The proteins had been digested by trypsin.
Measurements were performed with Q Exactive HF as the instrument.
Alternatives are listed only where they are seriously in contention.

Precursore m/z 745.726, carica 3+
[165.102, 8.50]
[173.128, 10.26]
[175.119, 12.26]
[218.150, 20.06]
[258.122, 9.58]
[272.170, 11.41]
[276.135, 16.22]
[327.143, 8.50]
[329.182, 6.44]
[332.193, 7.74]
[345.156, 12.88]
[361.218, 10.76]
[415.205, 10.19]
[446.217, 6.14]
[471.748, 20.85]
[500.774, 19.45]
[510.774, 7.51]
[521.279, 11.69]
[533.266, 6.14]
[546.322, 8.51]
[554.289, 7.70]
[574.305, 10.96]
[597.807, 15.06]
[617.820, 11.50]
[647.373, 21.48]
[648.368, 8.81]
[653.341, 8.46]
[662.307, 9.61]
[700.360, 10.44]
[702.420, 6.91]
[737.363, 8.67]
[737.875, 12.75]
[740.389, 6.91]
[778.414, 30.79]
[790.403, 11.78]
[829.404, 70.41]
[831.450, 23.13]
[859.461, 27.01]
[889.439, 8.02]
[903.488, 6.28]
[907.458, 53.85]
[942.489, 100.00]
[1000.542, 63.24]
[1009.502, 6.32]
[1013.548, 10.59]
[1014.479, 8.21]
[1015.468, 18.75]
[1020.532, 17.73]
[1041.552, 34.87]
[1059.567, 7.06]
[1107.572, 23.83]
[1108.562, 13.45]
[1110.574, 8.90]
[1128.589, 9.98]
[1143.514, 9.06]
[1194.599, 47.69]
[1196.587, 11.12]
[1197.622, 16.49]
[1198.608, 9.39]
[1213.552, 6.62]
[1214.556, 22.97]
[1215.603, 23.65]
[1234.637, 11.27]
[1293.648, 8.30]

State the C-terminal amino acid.
Lysine, written K.

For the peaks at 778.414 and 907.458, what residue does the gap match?
That is a gap of 129.044, so it matches glutamate (E) (residue mass 129.043).

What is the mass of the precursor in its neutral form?
2234.156 Da, calculated as (m/z − 1.00728) × 3.

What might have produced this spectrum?
VVRSEEELVSSIEMTKAEAK (high)

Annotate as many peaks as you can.
b8 942.489, b7 829.404, y8 907.458, y11 1194.599, b9 1041.552, y7 778.414, y10 1107.572, b11 1215.603, y6 647.373, b8++ 471.748, y2 218.150, y9 1020.532, b11-H2O 1197.622, y11++ 597.807, b9++ 521.279, b6 700.360, b7++ 415.205, b10 1128.589, b11-NH3 1198.608, b10-H2O 1110.574, y5 546.322, y8-H2O 889.439, y10++ 554.289, y9++ 510.774, y3-H2O 329.182, b18++ 1009.502

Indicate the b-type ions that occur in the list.
b6, b7, b8, b9, b10, b11 and b18.

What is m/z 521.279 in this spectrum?
The ion observed at m/z 521.279 is b9++. It represents the first 9 residues (VVRSEEELV), charge 2+.

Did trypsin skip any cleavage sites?
The number of missed sites is 2: after R3 and K16.

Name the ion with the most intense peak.
Peak at m/z 942.489, assigned b8: the first 8 residues (VVRSEEEL), charge 1+.